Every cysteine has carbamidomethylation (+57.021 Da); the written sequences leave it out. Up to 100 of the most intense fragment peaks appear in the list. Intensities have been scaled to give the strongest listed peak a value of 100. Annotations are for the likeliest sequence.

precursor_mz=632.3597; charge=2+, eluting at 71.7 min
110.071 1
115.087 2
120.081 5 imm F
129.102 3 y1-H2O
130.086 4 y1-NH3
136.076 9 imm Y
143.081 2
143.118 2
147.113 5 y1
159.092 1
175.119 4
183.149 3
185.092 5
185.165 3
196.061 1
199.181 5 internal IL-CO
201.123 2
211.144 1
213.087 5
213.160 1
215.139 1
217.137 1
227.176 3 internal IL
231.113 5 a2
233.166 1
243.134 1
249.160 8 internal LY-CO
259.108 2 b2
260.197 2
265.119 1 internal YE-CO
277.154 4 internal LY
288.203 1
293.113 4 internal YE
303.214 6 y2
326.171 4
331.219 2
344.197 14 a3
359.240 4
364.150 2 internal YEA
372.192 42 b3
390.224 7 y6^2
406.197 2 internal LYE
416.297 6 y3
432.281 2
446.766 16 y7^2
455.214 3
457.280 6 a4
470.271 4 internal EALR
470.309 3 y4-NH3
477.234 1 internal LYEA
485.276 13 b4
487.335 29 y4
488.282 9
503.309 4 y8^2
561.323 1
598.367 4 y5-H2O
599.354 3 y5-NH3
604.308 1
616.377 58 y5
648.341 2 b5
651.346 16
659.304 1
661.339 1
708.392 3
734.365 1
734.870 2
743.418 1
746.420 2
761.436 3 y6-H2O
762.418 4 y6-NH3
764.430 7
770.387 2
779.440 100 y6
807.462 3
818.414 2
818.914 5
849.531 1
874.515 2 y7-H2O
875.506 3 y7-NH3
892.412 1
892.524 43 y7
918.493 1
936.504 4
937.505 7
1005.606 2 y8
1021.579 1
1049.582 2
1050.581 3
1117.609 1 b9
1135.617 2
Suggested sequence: [Gln->pyro-Glu]-QFILYEALRK, 0.99
Molecular formula: C61H94N14O15
Theoretical neutral mass: 1262.7023 Da
Explained intensity: 76%
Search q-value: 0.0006
Source protein: Carbamoyl-phosphate synthase large subunit (carB, A0A857DFD0)
Residues: 432-441
Taxon: Dehalobacter restrictus
Measured neutral mass: 1262.705 Da
Order taken from the database: Q1-F2
Probable co-eluting peptide: DPIEVFETALK (2+), giving 213.087 is b2; 260.197 is y2; 326.171 is b3; 432.281 is y4; 455.214 is b4; 561.323 is y5; 708.392 is y6; 807.462 is y7; 936.504 is y8; 1049.582 is y9

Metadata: The sample was sourced from Dehalobacter restrictus. Digest: trypsin. Fragmentation: HCD; instrument: Orbitrap Exploris 480.